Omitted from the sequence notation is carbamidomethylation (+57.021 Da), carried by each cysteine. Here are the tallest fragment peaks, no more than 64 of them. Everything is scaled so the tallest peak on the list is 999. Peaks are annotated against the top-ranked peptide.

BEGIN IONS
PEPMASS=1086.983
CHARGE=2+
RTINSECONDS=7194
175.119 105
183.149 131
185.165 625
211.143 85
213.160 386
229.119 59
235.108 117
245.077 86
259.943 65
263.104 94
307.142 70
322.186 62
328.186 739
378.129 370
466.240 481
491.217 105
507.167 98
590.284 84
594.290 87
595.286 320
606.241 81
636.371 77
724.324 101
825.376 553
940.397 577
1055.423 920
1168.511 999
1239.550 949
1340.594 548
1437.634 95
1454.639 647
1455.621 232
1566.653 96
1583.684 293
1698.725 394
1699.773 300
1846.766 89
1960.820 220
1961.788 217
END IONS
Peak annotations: 175.119 y1, 185.165 a2, 213.160 b2, 229.119 int ID, 235.108 int SF, 245.077 int DE, 263.104 int DF, 322.186 y2, 328.186 b3, 378.129 int DFD, 466.240 y4, 491.217 int IDFD, 590.284 b5, 595.286 y5, 724.324 y6, 825.376 y7, 940.397 y8, 1055.423 y9, 1168.511 y10, 1239.550 y11, 1340.594 y12, 1454.639 y13, 1566.653 y14-17, 1583.684 y14, 1698.725 y15, 1960.820 y17
Sequence: VIDFDENTALDDTEEGSFR
Chance of being right: 99%
Explained intensity: 86%
Bond coverage: 16 of 18
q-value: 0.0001
Protein: Reticulocalbin-2 (Rcn2, Q8BP92)
Position in protein: 133-151
Protein's organism: Mus musculus
Observed mass: 2171.951 Da

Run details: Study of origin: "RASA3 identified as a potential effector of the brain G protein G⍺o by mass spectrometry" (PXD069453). The sample is from Mus musculus. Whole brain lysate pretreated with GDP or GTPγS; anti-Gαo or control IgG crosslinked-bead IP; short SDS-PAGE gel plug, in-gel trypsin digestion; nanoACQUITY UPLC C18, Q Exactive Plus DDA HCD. Sample details: material: whole brain lysate immunoprecipitate; treatment: anti-Gαo IP, GDP; dose: 100 µM nucleotide; extract: gel plug in-gel tryptic digest. enzyme=trypsin. Acquired on Q Exactive Plus.